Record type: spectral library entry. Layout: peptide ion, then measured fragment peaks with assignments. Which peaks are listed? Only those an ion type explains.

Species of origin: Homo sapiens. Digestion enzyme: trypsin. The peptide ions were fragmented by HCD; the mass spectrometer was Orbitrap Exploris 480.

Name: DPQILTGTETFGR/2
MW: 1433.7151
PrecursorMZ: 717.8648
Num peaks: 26
120.081 10 imm(F)
175.119 5 y1
185.092 10 a2
195.077 3 b2-H2O
213.087 11 b2
214.155 5 int. QI-CO
226.119 9 int. PQ
232.141 5 y2
242.149 4 int. QI
323.136 5 b3-H2O
339.203 7 int. PQI
341.146 43 b3
426.235 13 a4
454.230 34 b4
539.318 3 a5
567.314 13 b5
602.820 7 y11-H2O²⁺
609.302 5 y5
660.352 9 y12²⁺
668.361 7 b6
710.346 7 y6
767.367 43 y7
868.416 64 y8
963.490 4 y9-H2O
981.500 100 y9
1094.585 28 y10
Chance of being right: 0.99

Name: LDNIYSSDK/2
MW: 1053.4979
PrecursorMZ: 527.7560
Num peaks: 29
129.102 5 y1-H2O
130.086 3 y1-NH3
136.076 5 imm(Y)
147.113 7 y1
200.139 16 int. NI-CO
201.123 37 a2
228.134 8 int. NI
229.118 42 b2
230.077 7 int. DN
244.129 3 y2-H2O
251.103 2 int. YS
262.140 8 y2
315.167 3 a3
325.151 3 b3-H2O
343.161 41 b3
349.172 14 y3
418.194 3 y4-H2O
428.250 14 a4
436.204 32 y4
453.162 3 int. YSSD
456.246 5 b4
581.256 6 y5-H2O
599.267 100 y5
712.351 26 y6
809.368 8 y7-NH3
826.394 65 y7
923.411 3 y8-H2O
924.393 14 y8-NH3
941.420 74 y8
Chance of being right: 0.99

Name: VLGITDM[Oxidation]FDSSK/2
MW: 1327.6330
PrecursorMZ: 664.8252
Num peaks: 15
120.081 50 imm(F)
129.102 38 y1-H2O
130.086 17 y1-NH3
147.113 25 y1
185.165 100 a2
213.160 48 b2
270.181 40 b3
321.177 17 y3
436.203 21 y4
730.309 15 y6
845.333 18 y7
882.385 17 y8-CH4SO
946.381 68 y8
1052.489 54 y10-CH4SO
1116.488 75 y10
Chance of being right: 0.99

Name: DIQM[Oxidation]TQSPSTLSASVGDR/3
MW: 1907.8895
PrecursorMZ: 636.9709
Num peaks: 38
158.092 3 y1-NH3
175.119 16 y1
185.092 4 int. SP
187.144 7 int. TL-CO
201.123 34 a2
215.139 4 int. TL
229.118 15 b2
230.114 6 int. TQ
276.101 5 int. QM[Oxidation]
330.141 3 y3-NH3
337.167 3 y7-H2O²⁺
347.167 19 y3
357.177 12 b3
399.226 3 int. PSTL
446.236 15 y4
464.180 3 int. M[Oxidation]TQS
504.213 9 b4
505.210 4 int. QM[Oxidation]TQ
533.268 39 y5
545.281 9 y11²⁺
587.248 4 b5-H2O
604.305 34 y6
605.261 7 b5
673.327 5 y7-H2O
691.337 100 y7
715.308 4 b6-H2O
733.319 6 b6
802.339 13 b7-H2O
804.421 14 y8
820.350 19 b7
905.471 9 y9
986.430 4 b9-H2O
992.501 8 y10
1004.435 3 b9
1071.536 5 y11-H2O
1087.474 7 b10-H2O
1089.551 12 y11
1105.482 3 b10
Chance of being right: 0.99

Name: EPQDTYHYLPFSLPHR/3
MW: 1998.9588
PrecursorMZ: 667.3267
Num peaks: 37
120.081 7 imm(F)
136.076 26 imm(Y)
175.119 13 y1
199.108 4 a2
201.123 5 int. SL
205.119 4 y3²⁺
209.092 11 b2-H2O
217.134 14 int. PF-CO
244.093 4 int. QD
245.129 6 int. PF
301.130 6 int. YH
314.150 7 int. PFS-H2O
332.161 7 int. PFS
337.151 17 b3-H2O
392.205 4 y3-NH3
409.231 41 y3
427.238 40 y7²⁺
452.177 5 b4-H2O
464.194 4 int. YHY
517.203 4 int. DTYH
522.316 6 y4
553.226 8 b5-H2O
609.347 36 y5
633.841 5 y10²⁺
661.324 3 p-H2O³⁺
756.415 24 y6
823.409 16 y13²⁺
853.350 25 b7-H2O
853.468 100 y7
878.435 3 y14-H2O²⁺
878.931 6 y14-NH3²⁺
887.439 3 y14²⁺
966.552 8 y8
1016.412 40 b8-H2O
1129.494 46 b9-H2O
1129.617 4 y9
1147.506 3 b9
Chance of being right: 0.99